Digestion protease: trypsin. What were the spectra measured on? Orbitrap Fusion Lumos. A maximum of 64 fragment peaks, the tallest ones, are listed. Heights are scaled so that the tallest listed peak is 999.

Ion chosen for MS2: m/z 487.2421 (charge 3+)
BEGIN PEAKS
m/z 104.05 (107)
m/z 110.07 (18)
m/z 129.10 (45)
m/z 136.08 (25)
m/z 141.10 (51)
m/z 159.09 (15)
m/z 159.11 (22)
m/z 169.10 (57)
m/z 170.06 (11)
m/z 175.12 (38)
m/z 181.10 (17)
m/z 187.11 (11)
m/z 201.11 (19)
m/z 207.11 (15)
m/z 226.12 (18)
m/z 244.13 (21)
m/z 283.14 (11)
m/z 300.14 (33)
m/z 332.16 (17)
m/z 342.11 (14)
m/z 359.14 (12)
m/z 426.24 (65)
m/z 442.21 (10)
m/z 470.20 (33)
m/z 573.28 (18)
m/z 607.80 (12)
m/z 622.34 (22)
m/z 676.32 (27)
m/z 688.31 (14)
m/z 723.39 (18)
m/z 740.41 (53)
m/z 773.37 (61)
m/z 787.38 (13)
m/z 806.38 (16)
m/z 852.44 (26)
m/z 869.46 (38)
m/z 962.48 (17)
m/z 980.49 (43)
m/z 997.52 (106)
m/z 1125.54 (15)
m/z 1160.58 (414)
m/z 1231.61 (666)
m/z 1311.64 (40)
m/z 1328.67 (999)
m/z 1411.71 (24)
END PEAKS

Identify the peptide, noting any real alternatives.
MPAYQETGRPGPR
Match probability: 99%

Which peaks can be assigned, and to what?
  175.12 y1
  426.24 y4
  740.41 y7
  869.46 y8
  997.52 y9
  1160.58 y10
  1231.61 y11
  1328.67 y12
  622.34 y6-NH3
  723.39 y7-NH3
  852.44 y8-NH3
  980.49 y9-NH3
  1311.64 y12-NH3
  201.11 a2
  141.10 internal-PA-CO
  169.10 internal-PA
  332.16 internal-PAY
  104.05 immonium M
  136.08 immonium Y